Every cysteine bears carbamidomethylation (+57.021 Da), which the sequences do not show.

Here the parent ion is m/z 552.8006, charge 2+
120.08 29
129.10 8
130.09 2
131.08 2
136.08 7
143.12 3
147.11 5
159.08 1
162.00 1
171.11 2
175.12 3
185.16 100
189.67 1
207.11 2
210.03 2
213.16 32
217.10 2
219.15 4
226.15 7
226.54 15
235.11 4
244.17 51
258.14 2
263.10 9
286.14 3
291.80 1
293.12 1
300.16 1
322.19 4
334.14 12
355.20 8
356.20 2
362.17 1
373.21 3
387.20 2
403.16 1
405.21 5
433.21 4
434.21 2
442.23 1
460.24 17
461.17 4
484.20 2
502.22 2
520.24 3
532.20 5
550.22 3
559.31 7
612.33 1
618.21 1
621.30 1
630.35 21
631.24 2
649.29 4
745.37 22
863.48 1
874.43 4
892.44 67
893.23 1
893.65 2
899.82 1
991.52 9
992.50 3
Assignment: LVFDAVSEPK, probability 99%
PTMs: none
Elemental formula: C51H81N11O16
Theoretical neutral mass: 1103.5863 Da
Bonds covered: 9 of 9
Observed mass: 1103.587 Da
Order not fixed by the main ion series: none
Assignments: 120.08 (imm F) | 129.10 (y1-H2O) | 130.09 (y1-NH3) | 143.12 (int AV-CO) | 147.11 (y1) | 171.11 (int AV) | 185.16 (a2) | 213.16 (b2) | 226.15 (y2-H2O) | 235.11 (int FD-CO) | 244.17 (y2) | 258.14 (int AVS) | 263.10 (int FD) | 286.14 (int DAV) | 334.14 (int FDA) | 355.20 (y3-H2O) | 362.17 (int VFD) | 373.21 (y3) | 433.21 (int VFDA) | 442.23 (y4-H2O) | 460.24 (y4) | 559.31 (y5) | 612.33 (y6-H2O) | 630.35 (y6) | 745.37 (y7) | 874.43 (y8-H2O) | 892.44 (y8) | 991.52 (y9)

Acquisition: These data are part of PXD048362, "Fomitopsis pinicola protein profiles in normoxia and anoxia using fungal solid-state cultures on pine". The sample under study is from Fomitopsis pinicola. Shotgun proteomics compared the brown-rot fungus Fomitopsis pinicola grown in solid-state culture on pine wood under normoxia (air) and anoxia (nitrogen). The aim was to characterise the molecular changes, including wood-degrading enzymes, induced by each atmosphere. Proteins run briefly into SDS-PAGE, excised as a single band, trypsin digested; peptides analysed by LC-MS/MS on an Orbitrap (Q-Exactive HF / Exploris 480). Protease for the digest: trypsin. What were the spectra measured on? Orbitrap Exploris 480.